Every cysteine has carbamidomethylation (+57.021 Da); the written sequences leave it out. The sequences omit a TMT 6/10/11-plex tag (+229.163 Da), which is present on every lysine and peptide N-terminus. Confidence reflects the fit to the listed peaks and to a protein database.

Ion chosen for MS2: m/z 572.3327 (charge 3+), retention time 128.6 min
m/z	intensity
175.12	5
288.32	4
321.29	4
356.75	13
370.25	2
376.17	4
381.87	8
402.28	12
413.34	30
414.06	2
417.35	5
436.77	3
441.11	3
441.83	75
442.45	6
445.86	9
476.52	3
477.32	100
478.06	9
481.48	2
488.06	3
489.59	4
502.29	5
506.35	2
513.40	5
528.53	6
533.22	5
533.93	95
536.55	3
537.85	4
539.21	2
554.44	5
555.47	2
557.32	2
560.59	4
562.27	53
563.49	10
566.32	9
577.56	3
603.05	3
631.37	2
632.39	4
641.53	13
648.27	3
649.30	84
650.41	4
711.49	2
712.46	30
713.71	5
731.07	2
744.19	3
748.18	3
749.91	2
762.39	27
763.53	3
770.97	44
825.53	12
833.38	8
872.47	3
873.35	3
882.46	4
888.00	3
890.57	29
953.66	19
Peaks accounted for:
ion	m/z
y1	175.12
y2	288.32
y3	402.28
y4	562.27
y5	649.30
y6	762.39
y7	833.38
y7^2	417.35
y8	890.57
y8^2	445.86
y9^2	502.29
y10^2	537.85
b5	641.53
b6	712.46
b6^2	356.75
b7	825.53
b7^2	413.34
b8^2	441.83
b9	953.66
b9^2	477.32
b10^2	533.93
b14^2	770.97
y5-H2O	631.37
y8-H2O	872.47
p-H2O^3	566.32
y5 iso1	650.41
y6 iso1	763.53
Peptide: AGGLLALGALSCNIR (99%)
Modifications: only the fixed ones; Molecular formula: C71[13C]4H132N21[15N]O21S; Bond coverage: 10 of 14; From protein: 26S proteasome non-ATPase regulatory subunit 2 (PAPYR_8540, A0ABQ8UAF9); Species: Paratrimastix pyriformis; Observed mass: 1713.976 Da

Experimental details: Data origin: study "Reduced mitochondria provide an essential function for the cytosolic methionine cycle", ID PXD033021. In terms of species, the sample is from Paratrimastix pyriformis. Sample conditions: material: cells; tmt channels: differential centrifugation subcellular fractions (LOPIT). Proteins were proteolysed with trypsin. Mass spectrometer: Orbitrap Fusion. Fragmentation method: CID. The fragment scans are low resolution (about ±0.5 m/z).